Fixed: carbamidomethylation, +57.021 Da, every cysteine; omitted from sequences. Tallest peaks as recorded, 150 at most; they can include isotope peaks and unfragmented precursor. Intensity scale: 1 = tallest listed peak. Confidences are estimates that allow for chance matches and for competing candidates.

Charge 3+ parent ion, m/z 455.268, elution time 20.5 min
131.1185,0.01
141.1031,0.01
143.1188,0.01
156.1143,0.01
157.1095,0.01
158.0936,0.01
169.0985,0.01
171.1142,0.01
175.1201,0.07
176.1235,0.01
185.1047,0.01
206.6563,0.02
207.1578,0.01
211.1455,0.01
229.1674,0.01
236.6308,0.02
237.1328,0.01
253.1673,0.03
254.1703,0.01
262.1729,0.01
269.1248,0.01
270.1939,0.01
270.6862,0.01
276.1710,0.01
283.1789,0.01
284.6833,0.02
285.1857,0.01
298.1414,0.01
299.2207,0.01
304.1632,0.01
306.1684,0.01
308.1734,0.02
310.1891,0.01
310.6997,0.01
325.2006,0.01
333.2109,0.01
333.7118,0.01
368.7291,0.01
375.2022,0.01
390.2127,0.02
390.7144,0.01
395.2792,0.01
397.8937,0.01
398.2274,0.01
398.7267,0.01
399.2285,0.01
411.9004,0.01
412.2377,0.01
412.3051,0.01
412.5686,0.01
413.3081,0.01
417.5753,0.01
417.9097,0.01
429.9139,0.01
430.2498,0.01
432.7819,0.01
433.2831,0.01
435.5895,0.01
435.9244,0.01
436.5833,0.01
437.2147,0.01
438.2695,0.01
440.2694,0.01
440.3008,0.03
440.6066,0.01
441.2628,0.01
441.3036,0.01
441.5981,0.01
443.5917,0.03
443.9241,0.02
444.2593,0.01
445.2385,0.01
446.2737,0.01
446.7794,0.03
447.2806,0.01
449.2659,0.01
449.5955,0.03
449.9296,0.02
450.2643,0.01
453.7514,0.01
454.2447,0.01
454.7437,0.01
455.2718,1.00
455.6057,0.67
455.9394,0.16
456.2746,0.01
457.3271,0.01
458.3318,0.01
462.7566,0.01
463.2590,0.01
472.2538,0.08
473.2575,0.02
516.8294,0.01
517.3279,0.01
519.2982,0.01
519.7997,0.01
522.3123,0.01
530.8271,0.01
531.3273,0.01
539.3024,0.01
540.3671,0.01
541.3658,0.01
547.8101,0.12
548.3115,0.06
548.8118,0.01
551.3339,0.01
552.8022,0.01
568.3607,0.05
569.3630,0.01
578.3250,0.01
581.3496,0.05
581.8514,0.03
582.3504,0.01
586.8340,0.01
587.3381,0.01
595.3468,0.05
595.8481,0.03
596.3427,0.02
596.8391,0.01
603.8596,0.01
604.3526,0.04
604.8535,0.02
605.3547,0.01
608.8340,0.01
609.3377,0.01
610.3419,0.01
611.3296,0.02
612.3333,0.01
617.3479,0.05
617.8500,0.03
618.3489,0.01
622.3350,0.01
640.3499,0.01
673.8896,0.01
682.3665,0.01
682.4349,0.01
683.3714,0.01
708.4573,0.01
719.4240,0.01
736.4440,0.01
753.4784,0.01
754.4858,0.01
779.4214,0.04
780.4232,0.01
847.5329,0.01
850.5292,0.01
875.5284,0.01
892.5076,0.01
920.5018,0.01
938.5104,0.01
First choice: LRGIQPARPAER
P(correct): 0.99
Calculated mass: 1362.7844 Da
Share of listed intensity explained: 86%
Backbone bonds with an ion: 11 of 11
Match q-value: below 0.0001
From protein: Large ribosomal subunit protein eL34 (LOC113503678, A0A7E5WME8)
Location: 51-62
Organism: Trichoplusia ni
Measured neutral mass: 1362.782 Da
Stretches of unproven order: none
Peaks accounted for: 455.2718 = precursor+++, 455.6057 = precursor+++ M+1, 455.9394 = precursor+++ M+2, 547.8101 = y10++, 472.2538 = y4+, 175.1201 = y1+, 548.3115 = y10++ M+1, 595.3468 = b11++, 568.3607 = b5+, 617.3479 = y11-NH3++, 779.4214 = y7-NH3+, 446.7794 = b8++, 595.8481 = b11++ M+1, 449.5955 = precursor-NH3+++, 253.1673 = b2-NH3+, 617.8500 = y11-NH3++ M+1, 440.3008 = b4+, 449.9296 = precursor-NH3+++ M+1, 611.3296 = y5-NH3+, 284.6833 = b5++, 473.2575 = y4+ M+1, 236.6308 = y4++, 390.2127 = y7-NH3++, 682.3665 = y6-NH3+, 417.5753 = y11+++, 569.3630 = b5+ M+1, 780.4232 = y7-NH3+ M+1, 270.1939 = b2+, 447.2806 = b8++ M+1, 398.7267 = y7++, 412.3051 = a4+, 548.8118 = y10++ M+2, 462.7566 = y8++, 449.2659 = precursor-H2O+++, 540.3671 = a5+, 417.9097 = y11+++ M+1, 169.0985 = int PA, 390.7144 = y7-NH3++ M+1, 519.2982 = y9++, 530.8271 = b10++, 158.0936 = y1-NH3+, 306.1684 = y5-NH3++, 875.5284 = b8-NH3+, 375.2022 = y3+, 441.3036 = b4+ M+1, 587.3381 = b11-NH3++ M+1, 333.2109 = b6++, 143.1188 = int GI-CO, 736.4440 = b7+, 618.3489 = y11-NH3++ M+2, 399.2285 = y7++ M+1, 612.3333 = y5-NH3+ M+1, 708.4573 = a7+, 586.8340 = b11-NH3++, 141.1031 = int PA-CO, 622.3350 = int PARPAE, 454.2447 = y4-H2O+, 285.1857 = b5++ M+1, 310.1891 = b3-NH3+, 683.3714 = y6-NH3+ M+1, 539.3024 = y10-NH3++, 463.2590 = y8++ M+1, 237.1328 = y4++ M+1, 551.3339 = b5-NH3+, 519.7997 = y9++ M+1, 157.1095 = y1-H2O+, 719.4240 = b7-NH3+, 522.3123 = b10-NH3++, 298.1414 = int PAE, 541.3658 = a5+ M+1, 333.7118 = b6++ M+1, 276.1710 = b5-NH3++, 299.2207 = a3+, 304.1632 = y2+, 176.1235 = y1+ M+1, 450.2643 = precursor-NH3+++ M+2, 171.1142 = int GI, 254.1703 = b2-NH3+ M+1, 368.7291 = b7++, 456.2746 = precursor+++ M+3, 413.3081 = a4+ M+1, 531.3273 = b10++ M+1, 438.2695 = b8-NH3++, 325.2006 = int PAR

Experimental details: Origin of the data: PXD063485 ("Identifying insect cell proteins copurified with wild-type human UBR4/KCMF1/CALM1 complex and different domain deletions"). The biological source of the sample is Trichoplusia ni. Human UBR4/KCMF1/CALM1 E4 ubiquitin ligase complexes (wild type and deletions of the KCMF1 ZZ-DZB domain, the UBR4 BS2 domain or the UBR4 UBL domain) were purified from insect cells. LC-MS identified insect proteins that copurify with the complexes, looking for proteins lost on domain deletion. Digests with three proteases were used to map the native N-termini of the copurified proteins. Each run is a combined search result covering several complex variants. Protease used: trypsin. These are HCD spectra acquired on Orbitrap Exploris 480.